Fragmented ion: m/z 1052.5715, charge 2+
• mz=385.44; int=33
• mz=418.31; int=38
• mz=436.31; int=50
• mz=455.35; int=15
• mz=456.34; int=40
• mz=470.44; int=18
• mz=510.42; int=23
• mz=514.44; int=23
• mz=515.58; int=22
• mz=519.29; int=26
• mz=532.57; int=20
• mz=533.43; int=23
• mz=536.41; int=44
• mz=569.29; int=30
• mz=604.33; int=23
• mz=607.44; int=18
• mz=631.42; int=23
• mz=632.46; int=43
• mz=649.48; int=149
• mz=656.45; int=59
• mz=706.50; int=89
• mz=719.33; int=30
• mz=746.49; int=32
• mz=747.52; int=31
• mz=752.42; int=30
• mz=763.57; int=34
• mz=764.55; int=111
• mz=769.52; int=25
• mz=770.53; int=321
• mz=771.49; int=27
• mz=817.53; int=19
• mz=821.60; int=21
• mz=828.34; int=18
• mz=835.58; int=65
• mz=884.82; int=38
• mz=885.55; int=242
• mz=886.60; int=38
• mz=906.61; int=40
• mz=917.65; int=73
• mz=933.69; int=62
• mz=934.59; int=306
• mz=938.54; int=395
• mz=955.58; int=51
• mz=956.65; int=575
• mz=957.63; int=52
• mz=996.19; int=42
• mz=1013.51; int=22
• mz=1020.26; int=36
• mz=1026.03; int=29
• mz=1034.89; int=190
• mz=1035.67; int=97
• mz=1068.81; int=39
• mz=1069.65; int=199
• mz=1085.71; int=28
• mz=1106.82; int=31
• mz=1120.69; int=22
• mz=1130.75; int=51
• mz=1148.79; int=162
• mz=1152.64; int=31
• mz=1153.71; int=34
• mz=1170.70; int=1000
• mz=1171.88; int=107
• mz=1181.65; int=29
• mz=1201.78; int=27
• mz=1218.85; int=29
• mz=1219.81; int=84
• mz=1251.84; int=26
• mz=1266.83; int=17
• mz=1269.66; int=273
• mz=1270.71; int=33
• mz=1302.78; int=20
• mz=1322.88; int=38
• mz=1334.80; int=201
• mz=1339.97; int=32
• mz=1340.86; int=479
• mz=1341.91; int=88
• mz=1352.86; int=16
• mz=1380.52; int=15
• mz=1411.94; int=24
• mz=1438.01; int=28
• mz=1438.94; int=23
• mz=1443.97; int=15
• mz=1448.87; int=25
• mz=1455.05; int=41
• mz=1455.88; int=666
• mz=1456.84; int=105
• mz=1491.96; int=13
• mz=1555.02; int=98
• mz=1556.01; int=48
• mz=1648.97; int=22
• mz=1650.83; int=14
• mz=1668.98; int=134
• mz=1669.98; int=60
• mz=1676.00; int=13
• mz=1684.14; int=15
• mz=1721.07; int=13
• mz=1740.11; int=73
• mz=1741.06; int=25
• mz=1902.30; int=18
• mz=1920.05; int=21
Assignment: LDK(+8.01)ANVDAVTLADNSLATVR(+10.01)
Estimated confidence: 99%
Calculated monoisotopic mass: 2103.1291 Da; Bond coverage: 17 of 19; Protein's organism: Staphylococcus aureus; Observed mass: 2103.128 Da; Stretches of unproven order: S15-L16, T18-V19
Peak assignments: 385.44 is y3 | 456.34 is y4 | 656.45 is y6 | 770.53 is y7 | 885.55 is y8 | 956.65 is y9 | 1069.65 is y10 | 1170.70 is y11 | 1269.66 is y12 | 1340.86 is y13 | 1455.88 is y14 | 1555.02 is y15 | 1668.98 is y16 | 1740.11 is y17 | 938.54 is y18^2 | 996.19 is y19^2 | 436.31 is b4 | 649.48 is b6 | 764.55 is b7 | 835.58 is b8 | 934.59 is b9 | 1035.67 is b10 | 1148.79 is b11 | 1219.81 is b12 | 1334.80 is b13 | 1448.87 is b14 | 1648.97 is b16 | 1920.05 is b19 | 1152.64 is y11-H2O | 1153.71 is y11-NH3 | 1251.84 is y12-H2O | 1322.88 is y13-H2O | 418.31 is b4-H2O | 533.43 is b5-NH3 | 631.42 is b6-H2O | 632.46 is b6-NH3 | 746.49 is b7-H2O | 817.53 is b8-H2O | 917.65 is b9-NH3 | 1130.75 is b11-H2O | 1201.78 is b12-H2O | 906.61 is a9 | 771.49 is y7 13C | 886.60 is y8 13C | 957.63 is y9 13C | 1171.88 is y11 13C | 1270.71 is y12 13C | 1341.91 is y13 13C | 1456.84 is y14 13C | 1556.01 is y15 13C | 1669.98 is y16 13C | 1741.06 is y17 13C

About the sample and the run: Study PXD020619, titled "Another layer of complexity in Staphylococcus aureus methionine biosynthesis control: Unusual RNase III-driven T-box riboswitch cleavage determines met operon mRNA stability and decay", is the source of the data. The origin of the sample is Staphylococcus aureus subsp. aureus str. Newman. Recorded for this sample: strain: Newman; material: cells; medium: chemically defined medium without methionine; treatment: methionine addition after methionine deprivation; dose: 10 mM methionine. Protein digestion was performed with trypsin. Low-resolution MS/MS; allow 0.5 m/z on fragment masses.